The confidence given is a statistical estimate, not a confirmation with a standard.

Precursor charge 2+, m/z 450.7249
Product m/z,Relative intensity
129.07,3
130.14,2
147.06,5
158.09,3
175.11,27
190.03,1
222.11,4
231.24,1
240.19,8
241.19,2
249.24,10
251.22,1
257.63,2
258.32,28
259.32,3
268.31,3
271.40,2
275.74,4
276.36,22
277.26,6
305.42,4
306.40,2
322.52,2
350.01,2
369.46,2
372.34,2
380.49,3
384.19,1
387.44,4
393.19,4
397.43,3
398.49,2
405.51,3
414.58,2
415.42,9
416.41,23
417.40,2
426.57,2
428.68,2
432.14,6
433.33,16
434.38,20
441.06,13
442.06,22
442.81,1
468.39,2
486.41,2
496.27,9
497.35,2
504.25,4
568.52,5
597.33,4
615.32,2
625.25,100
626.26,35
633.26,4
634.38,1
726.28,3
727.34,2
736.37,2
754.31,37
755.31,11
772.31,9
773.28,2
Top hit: (-17.03)-QREVEEK
Posterior probability: 98%
Mods: cyclisation to pyroglutamate on the N-terminus
Calculated monoisotopic mass: 899.4349 Da
Precursor mass error: +0.4 ppm
Share of listed intensity explained: 45%
Source protein: Troponin T (BEMITA_LOCUS5812, A0A9P0C9B1)
Taxon: Bemisia tabaci
Stretches of unproven order: Q1-R2
Fragment annotation: 625.25 b5 | 754.31 b6 | 626.26 b5+i | 755.31 b6+i | 496.27 b4 | 772.31 y6-NH3 | 240.19 a2 | 147.06 y1 | 597.33 a5 | 504.25 y4 | 633.26 y5 | 726.28 a6 | 129.07 y1-H2O | 773.28 y6-NH3+i | 497.35 b4+i | 634.38 y5+i

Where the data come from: Origin (species): Bemisia tabaci. The sample: material: whole adult insects; medium: cotton seedlings. The sample was digested using trypsin. Tandem mass spectra were obtained on LTQ Orbitrap Velos. Fragment masses are of low resolution, good to about 0.5 m/z.